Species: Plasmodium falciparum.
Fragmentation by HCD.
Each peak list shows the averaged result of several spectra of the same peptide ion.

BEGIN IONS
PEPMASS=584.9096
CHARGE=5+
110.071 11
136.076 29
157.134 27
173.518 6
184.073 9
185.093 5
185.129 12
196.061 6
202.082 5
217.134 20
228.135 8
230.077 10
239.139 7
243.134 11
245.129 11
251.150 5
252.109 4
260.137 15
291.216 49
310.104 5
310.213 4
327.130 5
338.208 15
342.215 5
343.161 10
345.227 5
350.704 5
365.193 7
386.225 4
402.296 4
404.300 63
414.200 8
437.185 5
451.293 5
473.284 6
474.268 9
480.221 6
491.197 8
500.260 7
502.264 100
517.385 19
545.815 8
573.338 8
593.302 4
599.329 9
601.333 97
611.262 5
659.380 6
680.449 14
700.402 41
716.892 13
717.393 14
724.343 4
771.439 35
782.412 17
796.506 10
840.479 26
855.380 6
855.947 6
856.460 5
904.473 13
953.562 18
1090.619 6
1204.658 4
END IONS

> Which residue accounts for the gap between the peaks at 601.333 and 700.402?
A difference of 99.069 is observed; it matches valine (V), residue mass 99.068.

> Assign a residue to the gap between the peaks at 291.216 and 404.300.
Here the gap is 113.084, a match for leucine or isoleucine (L/I) with its residue mass of 113.084.

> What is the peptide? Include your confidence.
* (+144.10)-DIEVVAINDPFMDLNHLC(+57.02)YLLK(+144.10), 99%

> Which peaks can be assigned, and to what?
y1 291.216; y2 404.300; y3 517.385; y4 680.449; y5 840.479; y6 953.562; y7 1090.619; y7^2+ 545.815; y8 1204.658; y9^2+ 659.380; y10^2+ 716.892; y11^2+ 782.412; y12^2+ 855.947; y13^2+ 904.473; b1 260.137; b3 502.264; b4 601.333; b5 700.402; b6 771.439; a2 345.227; a3 474.268; a4 573.338; internal AI-CO 157.134; internal AI 185.129; internal ND-CO 202.082; internal PF-CO 217.134; internal IN 228.135; internal ND 230.077; internal IE 243.134; internal PF 245.129; internal HL 251.150; internal NH 252.109; internal NDP 327.130; internal IND 343.161; internal LNH 365.193; internal AIND 414.200; internal LC(+57.02)Y 437.185; internal DLNH 480.221; internal DPFM 491.197; immonium H 110.071; immonium Y 136.076; y10^2+ 13C 717.393; y12^2+ 13C 856.460

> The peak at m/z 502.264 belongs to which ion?
The signal at m/z 502.264 is annotated b3: the first 3 residues (DIE), charge 1+.

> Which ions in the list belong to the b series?
b1, b3, b4, b5 and b6.

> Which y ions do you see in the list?
y1, y2, y3, y4, y5, y6, y7, y8, y9, y10, y11, y12 and y13.